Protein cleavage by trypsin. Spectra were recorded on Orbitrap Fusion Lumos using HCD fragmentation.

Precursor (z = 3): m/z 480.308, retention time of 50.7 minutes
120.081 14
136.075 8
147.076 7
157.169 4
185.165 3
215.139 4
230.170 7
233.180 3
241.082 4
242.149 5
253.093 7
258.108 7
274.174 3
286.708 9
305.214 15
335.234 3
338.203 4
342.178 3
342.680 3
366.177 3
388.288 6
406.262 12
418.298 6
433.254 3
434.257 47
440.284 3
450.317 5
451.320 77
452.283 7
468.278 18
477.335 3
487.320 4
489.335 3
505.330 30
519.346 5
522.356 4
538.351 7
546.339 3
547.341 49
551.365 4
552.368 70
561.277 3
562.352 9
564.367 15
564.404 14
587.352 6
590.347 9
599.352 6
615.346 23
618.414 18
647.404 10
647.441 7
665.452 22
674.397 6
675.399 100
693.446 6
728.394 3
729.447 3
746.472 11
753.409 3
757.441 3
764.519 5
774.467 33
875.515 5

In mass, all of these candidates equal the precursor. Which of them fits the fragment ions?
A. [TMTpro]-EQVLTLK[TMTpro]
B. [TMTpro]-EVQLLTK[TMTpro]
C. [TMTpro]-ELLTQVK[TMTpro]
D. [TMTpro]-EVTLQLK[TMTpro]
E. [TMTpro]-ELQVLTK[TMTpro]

E, namely [TMTpro]-ELQVLTK[TMTpro].

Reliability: almost certain
Annotation: 215.139 (int LT) | 242.149 (int LQ) | 305.214 (whole tag) | 406.262 (a1) | 434.257 (b1) | 451.320 (y1) | 519.346 (a2) | 547.341 (b2) | 552.368 (y2) | 647.404 (a3) | 647.441 (y3-H2O) | 665.452 (y3) | 675.399 (b3) | 746.472 (a4) | 757.441 (b4-NH3) | 764.519 (y4) | 774.467 (b4)